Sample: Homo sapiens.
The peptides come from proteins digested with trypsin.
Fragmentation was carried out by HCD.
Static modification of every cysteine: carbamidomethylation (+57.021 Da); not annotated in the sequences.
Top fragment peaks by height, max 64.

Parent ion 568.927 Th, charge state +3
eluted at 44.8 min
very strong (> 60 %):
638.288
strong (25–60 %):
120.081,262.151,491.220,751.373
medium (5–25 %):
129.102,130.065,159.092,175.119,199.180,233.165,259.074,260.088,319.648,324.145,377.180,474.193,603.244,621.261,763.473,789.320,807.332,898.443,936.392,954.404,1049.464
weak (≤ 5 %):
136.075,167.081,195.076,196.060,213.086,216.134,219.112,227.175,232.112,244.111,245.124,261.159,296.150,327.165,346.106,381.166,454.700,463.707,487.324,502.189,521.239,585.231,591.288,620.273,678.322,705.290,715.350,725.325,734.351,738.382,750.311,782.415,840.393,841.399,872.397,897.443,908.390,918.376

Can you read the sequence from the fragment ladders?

The neutral mass of the precursor (m/z 568.927, 3+) is 1703.759 Da.

With water plus a proton (19.018) as the starting point, the y ladder from the C-terminus reads:
y1 175.119: +156.101 = R
y2 262.151: +87.032 = S
y3 377.180: +115.029 = D
y4 491.220: +114.040 = N
y5 638.288: +147.068 = F
y6 751.373: +113.085 = L/I
y7 898.443: +147.070 = F
Remainder from the last y ion to MH+: 806.32 = an unresolved gap

Take a proton (1.007) as the start and read the b series from the N-terminus:
b(n) 621.261: +620.254 = an unresolved gap
b(n) 807.332: +186.071 = W
b(n) 954.404: +147.072 = F

What the steps support is [620.254 Da]WFLFNDSR; they leave the rest open. Leu and Ile weigh the same, so both are written L.

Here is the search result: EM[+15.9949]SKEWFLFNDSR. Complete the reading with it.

620.254 = EM[+15.9949]SKE (calculated 620.248)
Whole peptide: calculated 1703.761 Da, measured 1703.759.

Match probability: 99%
Marked peaks:
- y5, 638.288
- imm. F, 120.081
- y2, 262.151
- y4, 491.220
- y6, 751.373
- b7-H2O, 936.392
- b6-H2O, 789.320
- imm. W, 159.092
- y3, 377.180
- y7, 898.443
- b5, 621.261
- int(FL-CO), 233.165
- b7, 954.404
- b5-H2O, 603.244
- b6, 807.332
- y1, 175.119
- b8-H2O, 1049.464
- y5^2+, 319.648
- b2-H2O, 259.074
- y5-H2O, 620.273
- int(FL), 261.159
- y6-NH3, 734.351
- int(SK), 216.134
- y2-NH3, 245.124
- b2-CH4SO, 213.086
- b3-H2O, 346.106
- int(KEWF), 591.288